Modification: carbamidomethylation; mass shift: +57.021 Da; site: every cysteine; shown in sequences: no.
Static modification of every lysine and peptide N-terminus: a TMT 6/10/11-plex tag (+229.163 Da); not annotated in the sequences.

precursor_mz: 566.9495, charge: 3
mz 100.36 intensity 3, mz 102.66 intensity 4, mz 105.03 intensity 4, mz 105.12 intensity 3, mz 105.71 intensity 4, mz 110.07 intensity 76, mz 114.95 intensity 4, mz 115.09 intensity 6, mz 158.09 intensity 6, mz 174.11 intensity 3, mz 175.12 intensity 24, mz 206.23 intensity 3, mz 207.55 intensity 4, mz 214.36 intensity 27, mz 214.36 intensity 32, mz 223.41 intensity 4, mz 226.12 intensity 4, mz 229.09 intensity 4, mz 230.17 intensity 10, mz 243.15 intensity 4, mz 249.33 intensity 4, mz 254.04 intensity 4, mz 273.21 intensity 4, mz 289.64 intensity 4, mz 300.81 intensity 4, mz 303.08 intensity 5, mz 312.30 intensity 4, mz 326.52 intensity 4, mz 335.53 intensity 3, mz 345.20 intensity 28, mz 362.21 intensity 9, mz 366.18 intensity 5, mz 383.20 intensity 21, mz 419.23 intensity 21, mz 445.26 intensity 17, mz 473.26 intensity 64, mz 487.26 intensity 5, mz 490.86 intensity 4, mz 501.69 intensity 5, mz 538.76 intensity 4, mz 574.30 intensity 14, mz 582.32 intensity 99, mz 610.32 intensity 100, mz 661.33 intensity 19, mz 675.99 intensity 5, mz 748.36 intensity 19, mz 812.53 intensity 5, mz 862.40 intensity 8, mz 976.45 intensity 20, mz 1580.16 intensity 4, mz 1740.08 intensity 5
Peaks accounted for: 610.32 [b3], 582.32 [a3], 110.07 [immonium H], 473.26 [b2], 345.20 [b1], 175.12 [y1], 419.23 [b5^2], 383.20 [y3-NH3], 976.45 [y9], 748.36 [y7], 661.33 [y6], 445.26 [a2], 574.30 [y5], 230.17 [intact tag], 362.21 [b4^2], 862.40 [y8], 158.09 [y1-NH3], 487.26 [y4], 229.09 [internal NN], 226.12 [internal PQ]
Match: DQHLNNSSSSPQR
How sure: 99%
Also possible: nothing close
Modified residues: only the fixed ones
Elemental formula: C65[13C]4H112N23[15N]O26
Backbone bonds with an ion: 10 of 12
From protein: Pericentriolar material 1 protein (PCM1, Q15154)
Species: Homo sapiens
Observed mass: 1697.827 Da

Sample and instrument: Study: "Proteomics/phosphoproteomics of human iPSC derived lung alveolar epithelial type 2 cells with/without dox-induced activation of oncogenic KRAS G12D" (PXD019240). The specimen is from Homo sapiens. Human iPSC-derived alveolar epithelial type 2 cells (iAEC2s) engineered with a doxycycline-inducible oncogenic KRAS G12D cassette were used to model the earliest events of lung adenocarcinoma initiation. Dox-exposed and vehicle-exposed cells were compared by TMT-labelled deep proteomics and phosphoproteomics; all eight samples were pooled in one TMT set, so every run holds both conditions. Protein digestion was performed with trypsin. For these measurements the instrument was Q Exactive HF-X. Fragments with a clear isotope pattern were recalculated as singly charged ions.